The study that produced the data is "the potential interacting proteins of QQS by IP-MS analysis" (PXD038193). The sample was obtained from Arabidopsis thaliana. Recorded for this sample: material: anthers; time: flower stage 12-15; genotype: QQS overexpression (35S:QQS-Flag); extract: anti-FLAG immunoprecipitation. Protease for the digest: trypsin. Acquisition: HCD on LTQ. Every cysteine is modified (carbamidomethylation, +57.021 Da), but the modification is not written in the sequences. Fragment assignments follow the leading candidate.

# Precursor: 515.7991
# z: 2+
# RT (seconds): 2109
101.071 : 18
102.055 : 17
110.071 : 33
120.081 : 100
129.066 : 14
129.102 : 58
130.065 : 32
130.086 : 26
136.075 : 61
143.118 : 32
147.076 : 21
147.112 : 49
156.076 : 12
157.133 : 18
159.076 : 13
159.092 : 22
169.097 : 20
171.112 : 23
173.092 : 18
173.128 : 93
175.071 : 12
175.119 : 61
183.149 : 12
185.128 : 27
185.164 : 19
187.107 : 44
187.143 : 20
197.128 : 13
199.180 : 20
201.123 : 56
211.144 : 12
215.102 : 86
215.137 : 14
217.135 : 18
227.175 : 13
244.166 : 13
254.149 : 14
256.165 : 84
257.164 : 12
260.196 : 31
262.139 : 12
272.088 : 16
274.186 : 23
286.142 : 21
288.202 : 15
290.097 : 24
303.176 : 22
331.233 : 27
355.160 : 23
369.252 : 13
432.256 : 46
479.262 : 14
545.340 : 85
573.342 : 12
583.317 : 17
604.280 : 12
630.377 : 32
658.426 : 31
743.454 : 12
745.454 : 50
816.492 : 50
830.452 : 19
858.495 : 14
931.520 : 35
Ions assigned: 175.119 y1 | 274.186 y2 | 432.256 y4 | 545.340 y5 | 658.426 y6 | 745.454 y7 | 816.492 y8 | 931.520 y9 | 215.102 b2 | 286.142 b3 | 257.164 y2-NH3 | 355.160 b4-H2O | 187.107 a2
Assignment: VDASILSAVR
Estimated probability: 0.99
Close rivals: none
Share of listed intensity explained: 30% | Bonds covered: 8 of 9 | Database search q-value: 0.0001 | Order not shown by the fragments: S7-A8